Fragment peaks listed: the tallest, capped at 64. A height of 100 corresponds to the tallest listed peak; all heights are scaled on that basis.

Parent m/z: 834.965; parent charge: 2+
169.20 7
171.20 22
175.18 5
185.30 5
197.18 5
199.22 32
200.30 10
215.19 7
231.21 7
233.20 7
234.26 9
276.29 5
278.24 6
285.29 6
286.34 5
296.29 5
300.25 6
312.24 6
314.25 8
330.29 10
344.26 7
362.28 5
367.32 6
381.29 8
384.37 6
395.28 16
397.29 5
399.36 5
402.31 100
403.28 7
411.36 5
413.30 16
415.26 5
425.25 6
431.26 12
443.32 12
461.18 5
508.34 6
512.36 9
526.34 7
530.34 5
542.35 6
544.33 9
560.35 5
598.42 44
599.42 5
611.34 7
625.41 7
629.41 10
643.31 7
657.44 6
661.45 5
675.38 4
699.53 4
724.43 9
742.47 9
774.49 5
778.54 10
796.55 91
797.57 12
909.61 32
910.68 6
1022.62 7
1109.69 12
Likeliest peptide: VVMTESLLPTPVPASK
Probability: 99%
Molecular formula: C75H129N17O23S
Backbone bonds with an ion: 11 of 15
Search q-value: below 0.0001
Stretches of unproven order: P11-V12, P13-A14, S15-K16
Labelled peaks:
ion	m/z
a2+	171.20
b2+	199.22
y2+	234.26
b3-H2O+	312.24
b3+	330.29
y4-H2O+	384.37
y4+	402.31
b4-H2O+	413.30
b4+	431.26
b5-H2O+	542.35
b5+	560.35
y6+	598.42
y6+ M+1	599.42
b6-H2O+	629.41
y7+	699.53
b7-H2O+	742.47
y8-H2O+	778.54
y8+	796.55
y8+ M+1	797.57
y9+	909.61
y9+ M+1	910.68
y10+	1022.62
y11+	1109.69

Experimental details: Recorded for this sample: organism: Salmonella enterica serovar Typhimurium; material: cells; medium: M9CA medium with glucose. Proteins were digested with trypsin. Acquisition was done on Orbitrap Fusion Lumos. Fragments were measured at unit resolution, so match them within 0.5 m/z.